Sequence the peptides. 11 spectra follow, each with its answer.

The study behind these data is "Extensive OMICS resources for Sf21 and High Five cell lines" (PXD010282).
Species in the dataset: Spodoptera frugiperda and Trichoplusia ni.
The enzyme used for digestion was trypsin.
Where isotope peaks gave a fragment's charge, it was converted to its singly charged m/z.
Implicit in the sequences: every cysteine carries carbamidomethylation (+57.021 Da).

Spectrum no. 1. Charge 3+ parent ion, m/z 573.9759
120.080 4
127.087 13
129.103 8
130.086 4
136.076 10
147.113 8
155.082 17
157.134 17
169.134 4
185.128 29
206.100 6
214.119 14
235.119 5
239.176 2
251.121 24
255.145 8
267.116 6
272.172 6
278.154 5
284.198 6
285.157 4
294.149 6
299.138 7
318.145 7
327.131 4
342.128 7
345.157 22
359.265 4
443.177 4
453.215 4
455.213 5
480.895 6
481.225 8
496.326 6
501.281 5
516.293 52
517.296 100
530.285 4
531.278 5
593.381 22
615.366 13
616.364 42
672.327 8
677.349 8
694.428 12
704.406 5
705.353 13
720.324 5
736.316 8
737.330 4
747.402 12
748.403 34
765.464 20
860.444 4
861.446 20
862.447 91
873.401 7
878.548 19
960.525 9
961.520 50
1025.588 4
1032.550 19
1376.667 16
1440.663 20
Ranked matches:
  GPYYLTM(ox)LATPHLVK - very strong, 99%
Precursor error: -0.4 ppm | Matched intensity: 18% | Taxon: Trichoplusia ni | Order taken from the database: G1-P2, Y4-T6, L13-V14
Ion assignments: 127.087 -> a2, 129.103 -> y1-H2O, 130.086 -> y1-NH3, 136.076 -> immonium Y, 147.113 -> y1, 155.082 -> b2, 318.145 -> b3, 359.265 -> y3, 496.326 -> y4, 593.381 -> y5, 672.327 -> b12-H2O^2, 694.428 -> y6, 765.464 -> y7, 878.548 -> y8, 1025.588 -> y9

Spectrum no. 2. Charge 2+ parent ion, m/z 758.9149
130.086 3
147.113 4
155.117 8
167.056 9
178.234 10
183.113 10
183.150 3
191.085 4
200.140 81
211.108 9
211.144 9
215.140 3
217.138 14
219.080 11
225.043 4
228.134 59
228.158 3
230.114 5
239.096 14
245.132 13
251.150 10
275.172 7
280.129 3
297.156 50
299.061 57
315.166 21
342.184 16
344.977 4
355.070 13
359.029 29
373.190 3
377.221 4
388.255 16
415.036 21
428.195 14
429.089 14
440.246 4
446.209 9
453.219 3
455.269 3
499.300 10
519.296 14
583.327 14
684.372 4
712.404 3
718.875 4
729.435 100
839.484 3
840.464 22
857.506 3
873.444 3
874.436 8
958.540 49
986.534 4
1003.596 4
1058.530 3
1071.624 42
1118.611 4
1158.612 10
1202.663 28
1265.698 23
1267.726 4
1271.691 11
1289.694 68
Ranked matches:
  NLSMITQPLMLQK - very strong, 99%
Precursor error: -0.0 ppm | Matched intensity: 70% | Taxon: Trichoplusia ni | Order taken from the database: N1-L2, T6-Q7, P8-L9
Ion assignments: 130.086 -> y1-NH3, 147.113 -> y1, 183.150 -> internal PL-CO, 191.085 -> internal SM-CO, 200.140 -> a2, 211.108 -> b2-NH3, 211.144 -> internal PL, 215.140 -> internal IT, 217.138 -> internal MI-CO, 219.080 -> internal SM, 228.134 -> b2, 230.114 -> internal TQ, 245.132 -> internal MI, 275.172 -> y2, 297.156 -> b3-H2O, 315.166 -> b3, 342.184 -> internal PLM, 373.190 -> internal MLQ, 388.255 -> y3, 428.195 -> b4-H2O, 446.209 -> b4, 455.269 -> internal PLML, 519.296 -> y4, 583.327 -> internal PLMLQ, 712.404 -> y6-NH3, 729.435 -> y6, 840.464 -> y7-NH3, 958.540 -> y8, 1071.624 -> y9, 1202.663 -> y10, 1271.691 -> y11-H2O, 1289.694 -> y11

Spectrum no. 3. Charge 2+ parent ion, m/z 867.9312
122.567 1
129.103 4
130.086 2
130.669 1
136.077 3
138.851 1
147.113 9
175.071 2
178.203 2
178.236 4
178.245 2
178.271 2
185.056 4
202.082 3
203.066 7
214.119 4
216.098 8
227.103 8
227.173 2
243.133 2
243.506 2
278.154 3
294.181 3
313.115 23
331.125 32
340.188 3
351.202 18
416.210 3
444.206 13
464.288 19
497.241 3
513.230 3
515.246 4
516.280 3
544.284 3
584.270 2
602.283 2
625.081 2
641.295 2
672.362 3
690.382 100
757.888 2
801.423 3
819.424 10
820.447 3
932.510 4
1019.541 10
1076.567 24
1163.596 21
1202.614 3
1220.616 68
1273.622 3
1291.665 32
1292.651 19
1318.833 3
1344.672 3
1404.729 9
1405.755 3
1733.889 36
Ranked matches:
  DSQLAGSGSLEPEIGFK - very strong, 99%
Precursor error: +0.4 ppm | Matched intensity: 72% | Taxon: Trichoplusia ni | Order taken from the database: D1-S2, P12-E13
Ion assignments: 129.103 -> y1-H2O, 130.086 -> y1-NH3, 147.113 -> y1, 175.071 -> a2, 185.056 -> b2-H2O, 202.082 -> internal GSG, 203.066 -> b2, 216.098 -> internal SQ, 227.103 -> internal EP, 243.133 -> internal LE, 294.181 -> y2, 313.115 -> b3-H2O, 331.125 -> b3, 340.188 -> internal LEP, 351.202 -> y3, 444.206 -> b4, 464.288 -> y4, 515.246 -> b5, 641.295 -> b7-H2O, 690.382 -> y6, 819.424 -> y7, 932.510 -> y8, 1019.541 -> y9, 1076.567 -> y10, 1163.596 -> y11, 1202.614 -> y12-H2O, 1220.616 -> y12, 1404.729 -> y14

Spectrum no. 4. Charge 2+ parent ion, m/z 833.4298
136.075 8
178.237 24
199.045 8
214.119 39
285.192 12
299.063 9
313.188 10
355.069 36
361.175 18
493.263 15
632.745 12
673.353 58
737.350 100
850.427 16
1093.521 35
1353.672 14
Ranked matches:
  GGVVFLDQLPM(ox)TSTGK - strong, 90%
Precursor error: +0.4 ppm | Matched intensity: 72% | Taxon: Trichoplusia ni | Order taken from the database: G1-V3, F5-L6, D7-Q8, P10-M11, T12-K16
Ion assignments: 214.119 -> b3, 285.192 -> a4, 313.188 -> b4, 493.263 -> y5, 673.353 -> y7-CH4SO, 737.350 -> y7, 850.427 -> y8, 1093.521 -> y10, 1353.672 -> y12

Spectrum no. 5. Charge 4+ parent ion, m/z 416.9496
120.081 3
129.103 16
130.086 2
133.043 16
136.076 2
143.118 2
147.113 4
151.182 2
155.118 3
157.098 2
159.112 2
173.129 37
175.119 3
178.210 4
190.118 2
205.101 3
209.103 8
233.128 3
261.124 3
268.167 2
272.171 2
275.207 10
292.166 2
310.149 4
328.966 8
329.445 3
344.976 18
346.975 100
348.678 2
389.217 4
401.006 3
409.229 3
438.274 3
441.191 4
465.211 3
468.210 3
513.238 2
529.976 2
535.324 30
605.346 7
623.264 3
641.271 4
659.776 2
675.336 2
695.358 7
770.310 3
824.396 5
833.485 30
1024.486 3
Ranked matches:
  TVAHTMAEECPYKK - very strong, 99%
Precursor error: -0.3 ppm | Matched intensity: 40% | Taxon: Trichoplusia ni | Order taken from the database: T1-A3, H4-M6, A7-E8
Ion assignments: 129.103 -> y1-H2O, 130.086 -> y1-NH3, 133.043 -> immonium C(cam), 136.076 -> immonium Y, 147.113 -> y1, 173.129 -> a2, 268.167 -> y4^2, 275.207 -> y2, 310.149 -> internal AHT, 389.217 -> internal PYK, 438.274 -> y3, 441.191 -> internal AHTM, 465.211 -> y11^3, 468.210 -> y7-H2O^2, 535.324 -> y4, 695.358 -> y5, 824.396 -> y6, 1024.486 -> y8

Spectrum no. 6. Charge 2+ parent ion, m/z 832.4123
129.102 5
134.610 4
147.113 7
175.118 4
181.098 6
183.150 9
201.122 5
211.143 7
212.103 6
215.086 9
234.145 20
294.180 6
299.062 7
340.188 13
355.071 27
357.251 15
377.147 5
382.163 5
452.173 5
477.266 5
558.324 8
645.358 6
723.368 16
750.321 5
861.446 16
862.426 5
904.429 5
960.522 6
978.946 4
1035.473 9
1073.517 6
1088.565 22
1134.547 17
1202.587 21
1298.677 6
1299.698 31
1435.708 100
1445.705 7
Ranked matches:
  LDPDSELRFEVESK - strong, 90%
Precursor error: -0.0 ppm | Matched intensity: 30% | Taxon: Trichoplusia ni | Order taken from the database: L1-D2, P3-E12
Ion assignments: 129.102 -> y1-H2O, 147.113 -> y1, 201.122 -> a2, 234.145 -> y2, 1435.708 -> y12

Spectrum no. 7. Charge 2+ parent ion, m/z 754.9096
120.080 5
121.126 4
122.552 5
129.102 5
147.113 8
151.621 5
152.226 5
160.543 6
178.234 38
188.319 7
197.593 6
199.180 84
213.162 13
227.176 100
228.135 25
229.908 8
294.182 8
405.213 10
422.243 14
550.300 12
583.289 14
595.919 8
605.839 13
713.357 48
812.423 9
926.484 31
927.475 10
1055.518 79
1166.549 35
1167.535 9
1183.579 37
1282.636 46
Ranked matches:
  ILVQENVYQQFK - very strong, 99%
Precursor error: +0.8 ppm | Matched intensity: 82% | Taxon: Trichoplusia ni | Order taken from the database: none
Ion assignments: 120.080 -> immonium F, 129.102 -> y1-H2O, 147.113 -> y1, 199.180 -> a2, 213.162 -> internal LV, 227.176 -> b2, 228.135 -> internal VQ, 294.182 -> y2, 405.213 -> y3-NH3, 422.243 -> y3, 550.300 -> y4, 583.289 -> y9-H2O^2, 713.357 -> y5, 812.423 -> y6, 926.484 -> y7, 1055.518 -> y8, 1166.549 -> y9-NH3, 1183.579 -> y9, 1282.636 -> y10

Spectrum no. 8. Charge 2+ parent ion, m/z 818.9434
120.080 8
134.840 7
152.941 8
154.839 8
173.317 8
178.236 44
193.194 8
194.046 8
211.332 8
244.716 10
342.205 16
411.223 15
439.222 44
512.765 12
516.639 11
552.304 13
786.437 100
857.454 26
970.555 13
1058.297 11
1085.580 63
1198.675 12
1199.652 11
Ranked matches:
  (pyro)-QDVLLDLAPALDDKK - strong, 90%
Precursor error: +0.2 ppm | Matched intensity: 59% | Taxon: Trichoplusia ni | Order taken from the database: Q1-L4, L7-A8, P9-K15
Ion assignments: 342.205 -> internal LLD, 411.223 -> a4, 439.222 -> b4, 552.304 -> b5, 786.437 -> y7, 970.555 -> y9, 1085.580 -> y10, 1198.675 -> y11

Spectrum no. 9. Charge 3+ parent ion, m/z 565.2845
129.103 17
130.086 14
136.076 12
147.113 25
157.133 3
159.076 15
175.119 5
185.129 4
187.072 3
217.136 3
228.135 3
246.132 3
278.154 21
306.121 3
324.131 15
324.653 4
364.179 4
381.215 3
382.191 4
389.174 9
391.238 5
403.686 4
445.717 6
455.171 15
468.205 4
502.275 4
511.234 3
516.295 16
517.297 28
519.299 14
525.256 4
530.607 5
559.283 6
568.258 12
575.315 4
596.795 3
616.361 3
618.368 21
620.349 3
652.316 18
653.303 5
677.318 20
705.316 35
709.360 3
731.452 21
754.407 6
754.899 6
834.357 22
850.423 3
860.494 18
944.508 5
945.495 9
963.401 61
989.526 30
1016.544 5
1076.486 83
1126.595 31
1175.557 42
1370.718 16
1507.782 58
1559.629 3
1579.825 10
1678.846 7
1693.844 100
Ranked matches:
  DAHMIHEELVQLMK - very strong, 99%
Precursor error: -0.6 ppm | Matched intensity: 77% | Order taken from the database: D1-A2
Ion assignments: 129.103 -> y1-H2O, 130.086 -> y1-NH3, 147.113 -> y1, 159.076 -> a2, 187.072 -> b2, 228.135 -> internal VQ, 278.154 -> y2, 306.121 -> b3-H2O, 324.131 -> b3, 382.191 -> internal HMI, 391.238 -> y3, 455.171 -> b4, 502.275 -> y4-NH3, 511.234 -> internal MIHE, 519.299 -> y4, 559.283 -> prec-H2O^3, 568.258 -> b5, 618.368 -> y5, 620.349 -> y10^2, 652.316 -> b11^2, 677.318 -> a6, 705.316 -> b6, 731.452 -> y6, 834.357 -> b7, 860.494 -> y7, 963.401 -> b8, 1076.486 -> b9, 1126.595 -> y9, 1175.557 -> b10, 1370.718 -> y11, 1507.782 -> y12, 1693.844 -> prec

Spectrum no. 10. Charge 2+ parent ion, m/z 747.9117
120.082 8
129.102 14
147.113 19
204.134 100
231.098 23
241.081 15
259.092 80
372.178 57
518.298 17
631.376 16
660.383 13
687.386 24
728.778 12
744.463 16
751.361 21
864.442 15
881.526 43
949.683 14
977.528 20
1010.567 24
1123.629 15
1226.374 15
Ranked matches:
  EEILEHLINTVGK - very strong, 99%
Precursor error: -0.1 ppm | Matched intensity: 85% | Order taken from the database: N9-V11
Ion assignments: 129.102 -> y1-H2O, 147.113 -> y1, 204.134 -> y2, 231.098 -> a2, 241.081 -> b2-H2O, 259.092 -> b2, 372.178 -> b3, 518.298 -> y5, 631.376 -> y6, 744.463 -> y7, 751.361 -> b6, 864.442 -> b7, 881.526 -> y8, 977.528 -> b8, 1010.567 -> y9, 1123.629 -> y10

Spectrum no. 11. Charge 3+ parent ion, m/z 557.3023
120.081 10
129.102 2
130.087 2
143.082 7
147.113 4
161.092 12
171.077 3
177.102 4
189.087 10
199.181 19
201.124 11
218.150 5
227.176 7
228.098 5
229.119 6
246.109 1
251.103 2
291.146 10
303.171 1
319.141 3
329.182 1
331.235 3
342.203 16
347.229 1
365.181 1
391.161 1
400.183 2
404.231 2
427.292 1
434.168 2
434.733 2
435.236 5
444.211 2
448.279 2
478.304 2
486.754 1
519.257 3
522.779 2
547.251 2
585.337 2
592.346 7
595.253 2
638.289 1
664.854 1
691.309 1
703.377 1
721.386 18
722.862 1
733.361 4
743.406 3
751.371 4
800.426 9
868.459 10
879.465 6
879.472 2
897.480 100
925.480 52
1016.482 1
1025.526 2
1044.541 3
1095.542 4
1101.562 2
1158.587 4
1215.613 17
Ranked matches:
  LLDIGGGFPGGTHTSIK - very strong, 99%
Precursor error: +0.9 ppm | Matched intensity: 59% | Taxon: Trichoplusia ni | Order taken from the database: G11-T12, S15-I16
Ion assignments: 120.081 -> immonium F, 129.102 -> y1-H2O, 130.087 -> y1-NH3, 147.113 -> y1, 161.092 -> internal TS-CO, 171.077 -> internal TS-H2O, 189.087 -> internal TS, 199.181 -> a2, 201.124 -> internal SI, 227.176 -> b2, 229.119 -> internal LD, 319.141 -> internal GGGF, 342.203 -> b3, 347.229 -> y3, 448.279 -> y4, 522.779 -> y10^2, 585.337 -> y5, 664.854 -> y14^2, 743.406 -> y7, 800.426 -> y8, 879.465 -> y9-H2O, 897.480 -> y9, 1044.541 -> y10, 1101.562 -> y11, 1158.587 -> y12, 1215.613 -> y13